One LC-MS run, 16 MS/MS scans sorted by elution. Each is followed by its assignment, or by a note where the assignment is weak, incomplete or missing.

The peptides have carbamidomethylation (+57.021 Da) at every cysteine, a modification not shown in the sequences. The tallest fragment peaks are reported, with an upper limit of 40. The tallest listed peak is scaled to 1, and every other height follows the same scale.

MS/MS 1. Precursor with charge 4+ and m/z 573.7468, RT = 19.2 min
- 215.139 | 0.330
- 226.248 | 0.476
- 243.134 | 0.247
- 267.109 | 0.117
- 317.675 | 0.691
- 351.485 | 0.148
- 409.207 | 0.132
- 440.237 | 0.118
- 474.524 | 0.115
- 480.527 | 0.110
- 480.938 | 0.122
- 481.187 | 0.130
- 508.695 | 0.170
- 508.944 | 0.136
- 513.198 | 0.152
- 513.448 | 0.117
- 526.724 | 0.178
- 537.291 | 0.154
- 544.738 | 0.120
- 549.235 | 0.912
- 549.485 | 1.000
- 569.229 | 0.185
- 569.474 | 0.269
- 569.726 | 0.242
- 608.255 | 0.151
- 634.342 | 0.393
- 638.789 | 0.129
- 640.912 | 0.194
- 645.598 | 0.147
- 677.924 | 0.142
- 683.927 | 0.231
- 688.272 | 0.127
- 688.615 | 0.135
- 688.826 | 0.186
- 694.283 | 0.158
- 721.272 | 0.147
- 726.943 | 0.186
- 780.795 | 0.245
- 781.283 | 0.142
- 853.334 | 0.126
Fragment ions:
638.789: y11-H3PO4^2+
Putative IDs:
1) FKGGGGEGEVSDDHHQT(ph)QQAK (confidence 40%)
2) FKGGGGEGEVS(ph)DDHHQTQQAK (confidence 20%)
The doubt is over which residue is modified.

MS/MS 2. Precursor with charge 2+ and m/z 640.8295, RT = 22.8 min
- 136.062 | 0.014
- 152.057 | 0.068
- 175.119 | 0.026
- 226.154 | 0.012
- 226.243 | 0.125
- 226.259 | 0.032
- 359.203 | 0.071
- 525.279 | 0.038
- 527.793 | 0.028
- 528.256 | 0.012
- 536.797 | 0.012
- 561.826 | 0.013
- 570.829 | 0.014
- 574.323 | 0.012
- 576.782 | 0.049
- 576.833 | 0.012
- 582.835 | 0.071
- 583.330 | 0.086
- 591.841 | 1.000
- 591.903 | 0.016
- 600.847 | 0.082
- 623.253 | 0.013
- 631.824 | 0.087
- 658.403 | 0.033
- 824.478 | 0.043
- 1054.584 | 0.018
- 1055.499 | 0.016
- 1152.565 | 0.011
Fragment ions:
175.119: y1
226.154: b2
359.203: y3
525.279: y5-H3PO4
527.793: y9-H3PO4^2+
528.256: y8^2+
576.782: y9^2+
591.841: prec-H3PO4^2+
623.253: y5
631.824: prec-H2O^2+
658.403: b5
824.478: b7-H3PO4
1054.584: y9-H3PO4
1055.499: y8
1152.565: y9
Putative IDs:
1) KPYLRPS(ph)PSR (confidence 99%)
Share of listed intensity explained: 72%; Residues the ladder does not order: Y3-R5, P6-S7, P8-S9

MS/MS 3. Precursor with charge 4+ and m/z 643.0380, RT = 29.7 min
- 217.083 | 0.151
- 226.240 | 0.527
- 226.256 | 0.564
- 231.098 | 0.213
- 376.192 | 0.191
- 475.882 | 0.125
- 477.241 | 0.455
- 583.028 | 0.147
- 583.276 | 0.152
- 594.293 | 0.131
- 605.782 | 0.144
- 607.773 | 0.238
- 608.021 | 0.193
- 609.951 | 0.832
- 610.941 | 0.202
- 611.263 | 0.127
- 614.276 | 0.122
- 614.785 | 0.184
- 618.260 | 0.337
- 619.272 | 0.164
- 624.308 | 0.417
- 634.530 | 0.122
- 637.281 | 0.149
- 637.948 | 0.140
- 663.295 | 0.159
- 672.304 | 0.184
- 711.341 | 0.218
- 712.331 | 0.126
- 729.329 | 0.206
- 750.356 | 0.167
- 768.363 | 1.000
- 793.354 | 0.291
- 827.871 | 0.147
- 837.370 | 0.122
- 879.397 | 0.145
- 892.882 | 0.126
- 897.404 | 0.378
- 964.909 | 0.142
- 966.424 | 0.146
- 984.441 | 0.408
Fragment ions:
217.083: int(TD)
231.098: b2
376.192: y3
477.241: y4
605.782: b12-H2O^2+
614.276: int(PVSNTD)
614.785: b12^2+
624.308: y5
663.295: b13-H2O^2+
672.304: b13^2+
711.341: y6
729.329: b14^2+
750.356: y7-H2O
768.363: y7
793.354: b15^2+
827.871: b16-H2O^2+
879.397: y8-H2O
892.882: b17-NH3^2+
897.404: y8
964.909: b19-NH3^2+
966.424: y9-H2O
984.441: y9
Putative IDs:
1) ETPGHHAPVSNTDNQSEGSFTSNR (confidence 90%)
Share of listed intensity explained: 56%; Residues the ladder does not order: E1-T2, P3-T12, S22-R24

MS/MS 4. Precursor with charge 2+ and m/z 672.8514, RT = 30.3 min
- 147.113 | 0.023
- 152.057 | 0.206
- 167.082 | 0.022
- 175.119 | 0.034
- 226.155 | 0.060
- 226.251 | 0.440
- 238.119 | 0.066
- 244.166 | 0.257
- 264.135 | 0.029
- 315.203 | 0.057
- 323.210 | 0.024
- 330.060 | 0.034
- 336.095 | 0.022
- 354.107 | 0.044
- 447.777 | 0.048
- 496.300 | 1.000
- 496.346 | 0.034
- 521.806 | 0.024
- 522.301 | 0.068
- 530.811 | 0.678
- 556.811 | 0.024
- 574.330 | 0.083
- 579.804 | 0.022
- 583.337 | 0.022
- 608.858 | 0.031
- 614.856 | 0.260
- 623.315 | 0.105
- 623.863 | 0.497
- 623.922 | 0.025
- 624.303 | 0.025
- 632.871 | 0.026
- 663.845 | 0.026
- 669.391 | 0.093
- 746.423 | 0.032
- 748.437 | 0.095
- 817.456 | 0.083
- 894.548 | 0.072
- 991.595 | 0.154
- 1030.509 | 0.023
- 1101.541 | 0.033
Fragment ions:
147.113: y1
226.155: y2-H2O
244.166: y2
315.203: y3
323.210: int(PPK)
336.095: b3-H2O
354.107: b3
447.777: y9^2+
496.300: y10^2+
530.811: y11-H3PO4^2+
574.330: y12-H3PO4^2+
579.804: y11^2+
623.315: y12^2+
623.863: prec-H3PO4^2+
663.845: prec-H2O^2+
669.391: y7
894.548: y9
991.595: y10
1030.509: b10
1101.541: b11
Putative IDs:
1) VSS(ph)PPKPVSAAPK (confidence 99%)
Share of listed intensity explained: 68%; Residues the ladder does not order: P5-K6, P7-A10

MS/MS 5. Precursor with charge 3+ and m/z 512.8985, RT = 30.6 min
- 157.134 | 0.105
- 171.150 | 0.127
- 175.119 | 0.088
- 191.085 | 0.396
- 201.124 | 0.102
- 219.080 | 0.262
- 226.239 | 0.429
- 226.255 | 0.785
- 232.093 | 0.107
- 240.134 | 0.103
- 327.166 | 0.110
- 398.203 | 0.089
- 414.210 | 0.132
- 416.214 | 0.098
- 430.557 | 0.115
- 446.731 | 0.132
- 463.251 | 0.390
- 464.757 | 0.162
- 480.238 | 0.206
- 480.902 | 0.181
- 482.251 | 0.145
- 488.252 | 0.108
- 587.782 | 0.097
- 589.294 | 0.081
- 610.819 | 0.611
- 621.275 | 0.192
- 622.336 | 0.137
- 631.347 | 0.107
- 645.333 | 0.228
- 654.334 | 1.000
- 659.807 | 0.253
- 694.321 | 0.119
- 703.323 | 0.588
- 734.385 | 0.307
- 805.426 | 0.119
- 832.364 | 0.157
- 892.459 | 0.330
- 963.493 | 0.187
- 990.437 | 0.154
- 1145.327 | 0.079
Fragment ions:
191.085: a2
201.124: int(SL)
219.080: b2
232.093: int(SGS)
446.731: y9-H3PO4^2+
480.238: prec-H3PO4^3+
482.251: y10-H3PO4^2+
587.782: y11^2+
610.819: y13-H3PO4^2+
654.334: y14-H3PO4^2+
659.807: y13^2+
694.321: y14-H2O^2+
703.323: y14^2+
734.385: y7-H3PO4
805.426: y8-H3PO4
832.364: y7
892.459: y9-H3PO4
963.493: y10-H3PO4
990.437: y9
Putative IDs:
1) MSGSLASAGSVS(ph)M(ox)KK (confidence 60%)
2) MSGSLASAGS(ph)VSM(ox)KK (confidence 35%)
The doubt is over which residue is modified.

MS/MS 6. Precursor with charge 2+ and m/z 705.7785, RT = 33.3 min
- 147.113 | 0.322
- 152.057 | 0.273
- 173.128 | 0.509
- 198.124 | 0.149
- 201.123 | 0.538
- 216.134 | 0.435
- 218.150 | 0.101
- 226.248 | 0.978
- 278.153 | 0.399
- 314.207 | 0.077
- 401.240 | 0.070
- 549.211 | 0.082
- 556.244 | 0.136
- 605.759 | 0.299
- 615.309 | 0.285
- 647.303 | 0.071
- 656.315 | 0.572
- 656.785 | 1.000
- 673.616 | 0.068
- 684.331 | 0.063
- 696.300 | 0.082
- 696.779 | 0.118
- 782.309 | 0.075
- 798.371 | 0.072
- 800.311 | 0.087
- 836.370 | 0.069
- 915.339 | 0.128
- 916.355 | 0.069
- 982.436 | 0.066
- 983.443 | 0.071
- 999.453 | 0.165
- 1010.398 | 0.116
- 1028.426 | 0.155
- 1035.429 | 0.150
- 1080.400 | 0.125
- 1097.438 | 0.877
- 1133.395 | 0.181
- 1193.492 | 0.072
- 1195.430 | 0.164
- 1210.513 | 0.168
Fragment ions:
147.113: y1
198.124: b2-H2O
216.134: b2
278.153: y2
556.244: y4
656.785: prec-H3PO4^2+
696.779: prec-H2O^2+
782.309: y6-H2O
800.311: y6
915.339: y7
1028.426: y8
1035.429: b9-H3PO4
1097.438: y9-H3PO4
1133.395: b9
1195.430: y9
Putative IDs:
1) SKS(ph)LDEDYDMK (confidence 99%)
Share of listed intensity explained: 46%; Residues the ladder does not order: S1-K2, E6-D7, Y8-D9

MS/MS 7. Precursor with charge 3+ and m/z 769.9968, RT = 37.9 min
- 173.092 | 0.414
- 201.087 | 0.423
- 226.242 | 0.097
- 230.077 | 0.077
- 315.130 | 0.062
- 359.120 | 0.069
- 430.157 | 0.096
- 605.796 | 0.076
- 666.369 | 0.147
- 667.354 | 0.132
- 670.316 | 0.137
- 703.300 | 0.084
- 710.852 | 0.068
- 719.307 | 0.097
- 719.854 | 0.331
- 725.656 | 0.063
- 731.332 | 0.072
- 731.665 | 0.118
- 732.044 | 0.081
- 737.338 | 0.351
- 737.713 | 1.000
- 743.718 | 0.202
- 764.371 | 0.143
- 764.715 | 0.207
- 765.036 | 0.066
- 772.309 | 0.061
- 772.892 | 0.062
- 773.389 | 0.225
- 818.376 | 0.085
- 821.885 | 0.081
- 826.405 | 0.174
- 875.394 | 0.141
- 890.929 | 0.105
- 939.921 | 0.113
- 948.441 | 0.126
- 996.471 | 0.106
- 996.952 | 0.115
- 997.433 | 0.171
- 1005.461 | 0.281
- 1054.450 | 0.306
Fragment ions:
173.092: a2
201.087: b2
230.077: int(ND)
315.130: b3
359.120: int(END)
430.157: b4
605.796: y11-H3PO4^2+
670.316: y12-H3PO4^2+
703.300: y18^3+
719.307: y12^2+
719.854: y13-H3PO4^2+
737.338: prec-H3PO4^3+
772.309: b7
818.376: y14^2+
826.405: y15-H3PO4^2+
875.394: y15^2+
890.929: y16-H3PO4^2+
939.921: y16^2+
948.441: y17-H3PO4^2+
997.433: y17^2+
1005.461: y18-H3PO4^2+
1054.450: y18^2+
Putative IDs:
1) AENDENVVEVDHDGVEKS(ph)SR (confidence 50%)
2) AENDENVVEVDHDGVEKSS(ph)R (confidence 40%)
The doubt is over which residue is modified.

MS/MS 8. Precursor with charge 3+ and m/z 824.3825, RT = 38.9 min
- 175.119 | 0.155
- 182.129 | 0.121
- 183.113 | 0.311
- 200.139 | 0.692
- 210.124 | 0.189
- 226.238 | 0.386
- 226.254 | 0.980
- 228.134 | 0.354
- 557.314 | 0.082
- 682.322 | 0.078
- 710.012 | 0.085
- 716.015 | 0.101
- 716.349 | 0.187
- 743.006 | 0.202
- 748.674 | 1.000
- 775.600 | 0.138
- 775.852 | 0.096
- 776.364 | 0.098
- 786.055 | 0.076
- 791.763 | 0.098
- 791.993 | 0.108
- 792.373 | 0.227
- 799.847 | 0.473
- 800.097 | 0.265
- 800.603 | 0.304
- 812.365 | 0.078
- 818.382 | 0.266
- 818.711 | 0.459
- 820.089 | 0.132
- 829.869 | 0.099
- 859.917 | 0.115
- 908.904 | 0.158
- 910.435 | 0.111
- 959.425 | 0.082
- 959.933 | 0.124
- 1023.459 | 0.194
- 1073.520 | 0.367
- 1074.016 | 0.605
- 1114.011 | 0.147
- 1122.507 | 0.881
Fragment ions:
175.119: y1
200.139: a2
210.124: b2-H2O
228.134: b2
557.314: y4
748.674: y22^3+
818.382: prec-H2O^3+
818.711: prec-NH3^3+
829.869: y15^2+
859.917: y17-H3PO4^2+
908.904: y17^2+
910.435: y18-H3PO4^2+
959.425: y18^2+
959.933: y18^2+ isotope
1023.459: y20^2+
1073.520: y22-H3PO4^2+
1074.016: y22-H3PO4^2+ isotope
1122.507: y22^2+
Putative IDs:
1) QVPTGATGTATYSGNAAQGT(ph)PERR (confidence 55%)
2) QVPTGATGTATYS(ph)GNAAQGTPERR (confidence 25%)
3) QVPTGATGTAT(ph)YSGNAAQGTPERR (confidence 10%)
The doubt is over which residue is modified.

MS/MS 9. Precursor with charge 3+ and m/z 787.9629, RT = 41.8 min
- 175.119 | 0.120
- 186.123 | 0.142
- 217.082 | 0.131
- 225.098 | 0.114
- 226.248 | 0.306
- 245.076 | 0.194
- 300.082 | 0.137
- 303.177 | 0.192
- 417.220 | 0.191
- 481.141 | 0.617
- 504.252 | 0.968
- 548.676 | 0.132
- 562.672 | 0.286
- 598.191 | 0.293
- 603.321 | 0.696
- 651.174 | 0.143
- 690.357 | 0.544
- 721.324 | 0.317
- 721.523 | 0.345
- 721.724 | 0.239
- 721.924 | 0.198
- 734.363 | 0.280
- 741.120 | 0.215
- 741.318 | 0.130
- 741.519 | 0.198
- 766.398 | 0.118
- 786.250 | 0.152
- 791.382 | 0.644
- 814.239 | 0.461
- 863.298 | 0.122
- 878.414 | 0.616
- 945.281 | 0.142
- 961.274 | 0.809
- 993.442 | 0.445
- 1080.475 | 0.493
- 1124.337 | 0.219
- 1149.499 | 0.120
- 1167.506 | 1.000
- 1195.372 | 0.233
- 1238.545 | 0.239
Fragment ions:
175.119: y1
225.098: b2
303.177: y2
417.220: y3
481.141: b8^2+
504.252: y4
562.672: b9^2+
598.191: b10^2+
603.321: y5
651.174: b6
734.363: y6
786.250: b14^2+
791.382: y7
814.239: b7
863.298: b8-H3PO4
878.414: y8
961.274: b8
993.442: y9
1080.475: y10
1124.337: b9
1149.499: y11-H2O
1167.506: y11
1195.372: b10
1238.545: y12
Putative IDs:
1) SHS(ph)GSDYM(ox)YASSDSGMVSNQR (confidence 65%)
2) SHSGS(ph)DYM(ox)YASSDSGMVSNQR (confidence 30%)
The doubt is over which residue is modified.

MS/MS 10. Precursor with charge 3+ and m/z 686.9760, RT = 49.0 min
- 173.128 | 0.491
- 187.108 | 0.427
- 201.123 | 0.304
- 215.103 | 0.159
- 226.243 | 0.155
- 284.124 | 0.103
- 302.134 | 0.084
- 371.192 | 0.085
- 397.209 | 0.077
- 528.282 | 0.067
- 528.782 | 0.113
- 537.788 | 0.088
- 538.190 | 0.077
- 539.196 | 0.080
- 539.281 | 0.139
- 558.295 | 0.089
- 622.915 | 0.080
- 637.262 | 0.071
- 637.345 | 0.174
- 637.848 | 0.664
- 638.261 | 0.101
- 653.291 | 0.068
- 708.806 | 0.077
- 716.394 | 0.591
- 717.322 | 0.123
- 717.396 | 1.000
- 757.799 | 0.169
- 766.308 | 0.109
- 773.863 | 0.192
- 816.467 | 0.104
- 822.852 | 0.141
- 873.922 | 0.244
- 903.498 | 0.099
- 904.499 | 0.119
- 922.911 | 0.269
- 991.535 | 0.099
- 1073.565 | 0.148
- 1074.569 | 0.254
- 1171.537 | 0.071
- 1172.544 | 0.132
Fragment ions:
187.108: a2
215.103: b2
284.124: b3-H2O
302.134: b3
397.209: b4-H2O
653.291: y12-H3PO4^2+
717.322: y13-H3PO4^2+
757.799: y13-NH3^2+
766.308: y13^2+
773.863: y14-H3PO4^2+
822.852: y14^2+
873.922: y16-H3PO4^2+
922.911: y16^2+
Putative IDs:
1) DVSLLQQEEGNSSSSS(ph)RR (confidence 25%)
2) DVSLLQQEEGNSSSS(ph)SRR (confidence 15%)
3) DVSLLQQEEGNS(ph)SSSSRR (confidence 15%)
4) DVSLLQQEEGNSSS(ph)SSRR (confidence 15%)
The doubt is over which residue is modified.

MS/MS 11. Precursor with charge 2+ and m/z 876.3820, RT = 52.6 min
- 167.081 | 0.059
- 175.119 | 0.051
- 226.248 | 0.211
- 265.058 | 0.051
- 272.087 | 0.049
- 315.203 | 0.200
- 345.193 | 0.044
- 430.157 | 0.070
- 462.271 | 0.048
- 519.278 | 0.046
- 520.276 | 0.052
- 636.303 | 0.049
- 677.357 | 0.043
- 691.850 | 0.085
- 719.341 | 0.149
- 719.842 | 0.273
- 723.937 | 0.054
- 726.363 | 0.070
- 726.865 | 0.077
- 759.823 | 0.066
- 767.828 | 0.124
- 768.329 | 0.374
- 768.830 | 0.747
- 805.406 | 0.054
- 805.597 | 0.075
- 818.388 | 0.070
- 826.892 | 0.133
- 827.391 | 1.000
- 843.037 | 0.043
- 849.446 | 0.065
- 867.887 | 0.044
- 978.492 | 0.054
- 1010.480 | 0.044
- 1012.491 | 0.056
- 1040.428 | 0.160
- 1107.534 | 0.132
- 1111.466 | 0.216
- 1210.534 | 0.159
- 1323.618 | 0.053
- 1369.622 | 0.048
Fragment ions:
272.087: b3-H3PO4
315.203: y3
462.271: y4
677.357: y6
691.850: y12^2+
726.363: y13-H3PO4^2+
726.865: y13-H3PO4^2+ isotope
827.391: prec-H3PO4^2+
849.446: y8
978.492: y9
1107.534: y10
Putative IDs:
1) SDS(ph)FKEETATNFPAK (confidence 60%)
2) S(ph)DSFKEETATNFPAK (confidence 40%)
The doubt is over which residue is modified.

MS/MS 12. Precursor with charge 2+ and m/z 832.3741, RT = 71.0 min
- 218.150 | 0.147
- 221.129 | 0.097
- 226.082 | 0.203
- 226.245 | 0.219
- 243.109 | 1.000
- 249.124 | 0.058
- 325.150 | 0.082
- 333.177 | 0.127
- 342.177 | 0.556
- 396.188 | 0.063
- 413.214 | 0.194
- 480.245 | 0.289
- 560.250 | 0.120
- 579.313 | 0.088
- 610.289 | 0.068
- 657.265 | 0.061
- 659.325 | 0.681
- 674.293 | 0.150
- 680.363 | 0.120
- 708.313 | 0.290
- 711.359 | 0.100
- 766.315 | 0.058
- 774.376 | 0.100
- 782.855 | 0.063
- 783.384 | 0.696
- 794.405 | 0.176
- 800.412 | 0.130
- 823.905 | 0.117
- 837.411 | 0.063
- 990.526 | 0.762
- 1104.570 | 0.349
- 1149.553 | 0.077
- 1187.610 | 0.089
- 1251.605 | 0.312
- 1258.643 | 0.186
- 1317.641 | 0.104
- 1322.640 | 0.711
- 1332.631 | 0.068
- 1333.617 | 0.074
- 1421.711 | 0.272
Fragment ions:
221.129: a2
249.124: b2
659.325: y12-H3PO4^2+
708.313: y12^2+
774.376: b7
783.384: prec-H3PO4^2+
1149.553: y10-H3PO4
1317.641: y12-H3PO4
1332.631: b12-H2O
1333.617: b12-NH3
Putative IDs:
1) FTPAEDIFERGSS(ph)K (confidence 45%)
2) FTPAEDIFERGS(ph)SK (confidence 15%)
The doubt is over which residue is modified.
Probable co-eluting peptide: NQVAM(ox)NPVNTVFDAK (2+), giving y2 218.150, b2 243.109, y3 333.177, b3 342.177, b4 413.214, y4 480.245, b5 560.250, y5 579.313, b6 674.293, y6 680.363, y7 794.405, y9 990.526, y10 1104.570, y11 1251.605, y12 1322.640, y13 1421.711

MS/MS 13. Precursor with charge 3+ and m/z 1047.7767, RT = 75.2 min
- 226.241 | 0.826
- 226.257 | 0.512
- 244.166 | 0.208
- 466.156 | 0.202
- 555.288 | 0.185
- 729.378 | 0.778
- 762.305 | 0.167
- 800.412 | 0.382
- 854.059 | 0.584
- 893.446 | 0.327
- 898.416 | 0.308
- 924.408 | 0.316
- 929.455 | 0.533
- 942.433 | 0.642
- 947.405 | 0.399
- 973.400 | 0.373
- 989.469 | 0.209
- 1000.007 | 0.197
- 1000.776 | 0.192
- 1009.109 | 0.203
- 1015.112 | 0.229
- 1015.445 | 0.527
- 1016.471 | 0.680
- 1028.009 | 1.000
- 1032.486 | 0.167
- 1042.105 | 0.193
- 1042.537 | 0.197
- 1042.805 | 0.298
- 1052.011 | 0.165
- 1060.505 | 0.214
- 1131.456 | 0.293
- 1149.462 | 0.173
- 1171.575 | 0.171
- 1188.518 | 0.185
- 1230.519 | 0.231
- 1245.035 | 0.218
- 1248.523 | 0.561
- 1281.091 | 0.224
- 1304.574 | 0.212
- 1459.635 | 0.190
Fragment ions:
729.378: y6
800.412: y7
898.416: y16-H3PO4^2+
929.455: y8
947.405: y16^2+
1015.112: prec-H3PO4^3+
1015.445: prec-H3PO4^3+ isotope
1042.105: prec-NH3^3+
1042.537: y9
1131.456: b11-H2O
1149.462: b11
1171.575: y10
1230.519: b12-H2O
1248.523: b12
Putative IDs:
1) TGGNTETETEEVPEAS(ph)EEEIEAPVQEEK (confidence 90%)
Share of listed intensity explained: 36%; Residues the ladder does not order: T1-E11, P13-E18, P23-K28

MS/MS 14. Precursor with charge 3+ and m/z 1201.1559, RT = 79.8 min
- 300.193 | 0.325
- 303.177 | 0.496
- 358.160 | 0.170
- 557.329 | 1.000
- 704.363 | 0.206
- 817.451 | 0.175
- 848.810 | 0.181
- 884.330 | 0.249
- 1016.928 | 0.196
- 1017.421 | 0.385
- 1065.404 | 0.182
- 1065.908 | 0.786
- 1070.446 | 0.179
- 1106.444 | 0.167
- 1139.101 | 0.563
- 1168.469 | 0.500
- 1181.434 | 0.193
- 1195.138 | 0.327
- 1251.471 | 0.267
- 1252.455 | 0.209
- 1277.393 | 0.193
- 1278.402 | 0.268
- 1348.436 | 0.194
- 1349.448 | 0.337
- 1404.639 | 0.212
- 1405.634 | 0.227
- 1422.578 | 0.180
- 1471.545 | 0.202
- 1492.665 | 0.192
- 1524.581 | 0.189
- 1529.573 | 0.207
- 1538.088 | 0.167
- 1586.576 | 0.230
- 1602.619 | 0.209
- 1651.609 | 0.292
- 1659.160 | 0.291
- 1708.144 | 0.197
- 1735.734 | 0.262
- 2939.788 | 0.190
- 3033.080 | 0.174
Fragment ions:
358.160: int(DEL)
557.329: y5
704.363: y6
817.451: y7
848.810: b16^2+
884.330: b17^2+
1195.138: prec-H2O^3+
1404.639: y13
1405.634: y13 isotope
1524.581: b14
1735.734: y16
Putative IDs:
1) ALGDQGGS(ph)FSHEEEGDAVDESGGNDDELM(ox)PDVVK (confidence 45%)
2) ALGDQGGSFS(ph)HEEEGDAVDESGGNDDELM(ox)PDVVK (confidence 40%)
The doubt is over which residue is modified.

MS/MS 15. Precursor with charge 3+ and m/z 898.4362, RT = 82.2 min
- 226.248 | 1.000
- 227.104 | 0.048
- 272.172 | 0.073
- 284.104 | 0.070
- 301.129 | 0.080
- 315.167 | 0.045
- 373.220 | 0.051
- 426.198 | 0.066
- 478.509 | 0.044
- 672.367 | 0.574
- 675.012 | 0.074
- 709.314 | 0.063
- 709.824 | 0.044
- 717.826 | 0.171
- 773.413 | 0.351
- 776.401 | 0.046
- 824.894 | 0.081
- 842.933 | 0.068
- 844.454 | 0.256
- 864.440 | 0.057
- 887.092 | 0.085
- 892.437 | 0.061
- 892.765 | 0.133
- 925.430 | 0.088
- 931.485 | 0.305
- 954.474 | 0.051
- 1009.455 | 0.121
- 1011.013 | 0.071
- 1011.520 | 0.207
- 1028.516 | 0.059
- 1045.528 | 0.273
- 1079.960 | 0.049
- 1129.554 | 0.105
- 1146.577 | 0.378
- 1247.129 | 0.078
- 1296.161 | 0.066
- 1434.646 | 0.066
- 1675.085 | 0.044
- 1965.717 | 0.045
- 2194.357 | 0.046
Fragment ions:
227.104: int(PE)
272.172: y2
284.104: b2-NH3
301.129: b2
373.220: y3
426.198: int(PEAQ)
672.367: y6
709.314: b12-NH3^2+
717.826: b12^2+
773.413: y7
824.894: b14^2+
842.933: y16^2+
844.454: y8
892.437: prec-H2O^3+
892.765: prec-NH3^3+
925.430: b16^2+
931.485: y9
1009.455: b8
1011.013: b19-H3PO4^2+
1045.528: y10
1129.554: y11-NH3
1146.577: y11
1434.646: b12
Putative IDs:
1) WNSNS(ph)IKVPEAQITNSATPTTTPR (confidence 50%)
2) WNS(ph)NSIKVPEAQITNSATPTTTPR (confidence 45%)
The doubt is over which residue is modified.

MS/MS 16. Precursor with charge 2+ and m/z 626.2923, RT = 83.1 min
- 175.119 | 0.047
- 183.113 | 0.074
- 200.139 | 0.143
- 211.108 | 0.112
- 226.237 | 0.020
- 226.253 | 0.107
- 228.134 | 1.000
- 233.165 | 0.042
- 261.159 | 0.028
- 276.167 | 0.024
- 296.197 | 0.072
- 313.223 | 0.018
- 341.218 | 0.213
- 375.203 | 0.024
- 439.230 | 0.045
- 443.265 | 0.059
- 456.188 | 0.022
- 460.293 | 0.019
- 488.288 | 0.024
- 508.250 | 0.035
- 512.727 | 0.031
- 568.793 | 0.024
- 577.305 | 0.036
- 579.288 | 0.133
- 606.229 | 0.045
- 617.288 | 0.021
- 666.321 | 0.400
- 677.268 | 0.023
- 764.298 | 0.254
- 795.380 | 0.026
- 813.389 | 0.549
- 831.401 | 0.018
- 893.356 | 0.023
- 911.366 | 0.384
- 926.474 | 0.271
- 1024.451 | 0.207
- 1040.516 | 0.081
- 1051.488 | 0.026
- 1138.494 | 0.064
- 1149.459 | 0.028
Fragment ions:
175.119: y1
200.139: a2
211.108: b2-NH3
228.134: b2
233.165: int(IF-CO)
261.159: int(IF)
276.167: y2
313.223: a3
341.218: b3
375.203: int(NIF)
439.230: y3
456.188: y7^2+
460.293: a4
488.288: b4
508.250: y4-H3PO4
512.727: y8^2+
577.305: prec-H3PO4^2+
579.288: y5-H3PO4
606.229: y4
617.288: prec-H2O^2+
666.321: y6-H3PO4
677.268: y5
764.298: y6
813.389: y7-H3PO4
893.356: y7-H2O
911.366: y7
926.474: y8-H3PO4
1024.451: y8
1040.516: y9-H3PO4
1138.494: y9
Putative IDs:
1) INIFSAS(ph)YTR (confidence 99%)
Share of listed intensity explained: 90%; Residues the ladder does not order: none

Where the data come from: The sample material stems from Arabidopsis thaliana. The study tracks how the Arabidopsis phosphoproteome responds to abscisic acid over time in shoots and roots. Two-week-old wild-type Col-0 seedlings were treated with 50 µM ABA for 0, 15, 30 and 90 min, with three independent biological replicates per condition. Sample details: strain: Col-0; genotype: wild type; material: root; treatment: abscisic acid (ABA); dose: 50 µM; time: 0 min; extract: phosphopeptide enrichment (HAMMOC). Protein cleavage by trypsin. For these measurements the instrument was Q Exactive and fragmentation was done by HCD.